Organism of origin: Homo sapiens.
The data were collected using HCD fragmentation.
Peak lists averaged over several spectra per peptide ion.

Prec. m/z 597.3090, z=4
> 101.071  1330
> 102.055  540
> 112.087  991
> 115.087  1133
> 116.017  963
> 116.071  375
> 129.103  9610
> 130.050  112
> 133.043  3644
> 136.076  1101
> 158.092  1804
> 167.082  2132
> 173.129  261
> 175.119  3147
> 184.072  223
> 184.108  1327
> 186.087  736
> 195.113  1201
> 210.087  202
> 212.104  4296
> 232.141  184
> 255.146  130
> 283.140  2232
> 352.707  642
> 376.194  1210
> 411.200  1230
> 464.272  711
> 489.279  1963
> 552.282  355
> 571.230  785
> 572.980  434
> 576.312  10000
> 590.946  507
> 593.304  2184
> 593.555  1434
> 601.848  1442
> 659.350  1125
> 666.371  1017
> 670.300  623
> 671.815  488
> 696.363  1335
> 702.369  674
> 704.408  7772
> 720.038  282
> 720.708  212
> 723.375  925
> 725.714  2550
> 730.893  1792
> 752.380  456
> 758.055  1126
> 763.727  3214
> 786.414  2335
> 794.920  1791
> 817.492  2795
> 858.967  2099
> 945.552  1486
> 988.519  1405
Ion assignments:
| m/z | ion |
|---|---|
| 101.071 | imm(Q) |
| 102.055 | imm(E) |
| 112.087 | imm(R-NH3) |
| 133.043 | imm(C(cam)) |
| 158.092 | y1-NH3 |
| 175.119 | y1 |
| 184.108 | a2 |
| 186.087 | NA internal |
| 212.104 | b2 |
| 255.146 | a3 |
| 283.140 | b3 |
| 352.707 | y6++ |
| 376.194 | y3 |
| 411.200 | b4 |
| 464.272 | y8-H2O++ |
| 489.279 | y4 |
| 571.230 | b5 |
| 572.980 | y14+++ |
| 576.312 | y5 |
| 601.848 | y10++ |
| 659.350 | y16+++ |
| 666.371 | y11++ |
| 670.300 | b6 |
| 704.408 | y6 |
| 725.714 | y18+++ |
| 730.893 | y12++ |
| 763.727 | y19+++ |
| 786.414 | y13-NH3++ |
| 794.920 | y13++ |
| 817.492 | y7 |
| 858.967 | y14++ |
| 945.552 | y8 |
| 988.519 | y16++ |
Leading candidate: PNAQC[+57.0215]VKQEEKEQIKSLNSR (firm)
Chemical formula: C98H168N32O35S | Calculated monoisotopic mass: 2385.2071 Da | Backbone bonds with an ion: 17 of 19